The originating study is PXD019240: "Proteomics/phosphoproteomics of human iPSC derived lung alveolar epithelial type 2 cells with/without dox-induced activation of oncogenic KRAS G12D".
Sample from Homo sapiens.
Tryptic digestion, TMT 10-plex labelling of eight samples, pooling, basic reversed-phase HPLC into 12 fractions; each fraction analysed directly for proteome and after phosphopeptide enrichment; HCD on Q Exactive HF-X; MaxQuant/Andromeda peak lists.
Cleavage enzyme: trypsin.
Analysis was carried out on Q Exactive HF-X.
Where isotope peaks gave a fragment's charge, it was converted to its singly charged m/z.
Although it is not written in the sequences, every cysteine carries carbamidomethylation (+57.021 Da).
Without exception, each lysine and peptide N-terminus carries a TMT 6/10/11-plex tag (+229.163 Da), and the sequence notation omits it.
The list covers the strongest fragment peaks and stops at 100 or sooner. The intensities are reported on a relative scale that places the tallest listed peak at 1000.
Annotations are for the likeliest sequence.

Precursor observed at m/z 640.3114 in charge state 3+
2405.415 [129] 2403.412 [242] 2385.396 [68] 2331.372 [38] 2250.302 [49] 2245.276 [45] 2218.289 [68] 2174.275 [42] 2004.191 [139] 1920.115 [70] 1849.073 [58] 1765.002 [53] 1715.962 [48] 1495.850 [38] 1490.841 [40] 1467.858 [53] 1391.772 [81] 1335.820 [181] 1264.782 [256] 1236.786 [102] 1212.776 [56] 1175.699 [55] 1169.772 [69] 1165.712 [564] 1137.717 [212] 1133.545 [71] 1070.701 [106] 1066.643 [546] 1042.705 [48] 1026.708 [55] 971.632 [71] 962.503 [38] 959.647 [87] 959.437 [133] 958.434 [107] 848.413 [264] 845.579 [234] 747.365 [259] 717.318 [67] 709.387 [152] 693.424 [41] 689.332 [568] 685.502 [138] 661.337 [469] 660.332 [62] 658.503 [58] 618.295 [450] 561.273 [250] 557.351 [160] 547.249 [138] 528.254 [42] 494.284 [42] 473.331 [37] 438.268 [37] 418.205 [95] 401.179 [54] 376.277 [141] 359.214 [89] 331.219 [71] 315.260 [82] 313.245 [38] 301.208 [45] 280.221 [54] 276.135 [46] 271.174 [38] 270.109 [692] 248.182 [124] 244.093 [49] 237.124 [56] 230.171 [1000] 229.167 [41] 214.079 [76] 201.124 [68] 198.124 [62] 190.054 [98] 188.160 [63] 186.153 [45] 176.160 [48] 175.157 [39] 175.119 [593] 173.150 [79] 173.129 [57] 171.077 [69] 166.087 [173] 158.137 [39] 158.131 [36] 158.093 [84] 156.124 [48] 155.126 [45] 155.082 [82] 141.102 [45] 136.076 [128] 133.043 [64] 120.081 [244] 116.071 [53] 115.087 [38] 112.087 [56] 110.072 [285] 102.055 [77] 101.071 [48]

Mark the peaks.
y1 +R 175.12
y3 +NE 418.21
y4 +E 547.25
y5 +L 660.33
y6 +S 747.37
y7 +T 848.41
y10 +GDL 1133.55
b1 +E 359.21
b3 +SD 561.27
b4 +G 618.30
b5 +A 689.33
b8 +PGD 958.43
y1-NH3 158.09
y3-NH3 401.18
a1 331.22
a5 661.34
DGA internal 244.09
PGD internal 270.11
Imm-E 102.06
Imm-R-NH3 112.09
intact tag 230.17

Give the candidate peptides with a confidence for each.
1) ESDGAPGDLTSLENER, probability 0.99

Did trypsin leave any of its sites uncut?
Zero missed sites.

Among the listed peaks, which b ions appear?
b1, b3, b4, b5 and b8.

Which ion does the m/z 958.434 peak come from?
The m/z 958.434 peak is b8, meaning the first 8 residues (ESDGAPGD), charge 1+.

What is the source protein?
Sorbin and SH3 domain-containing protein 1 (SORBS1, Q9BX66), residues 664 to 679.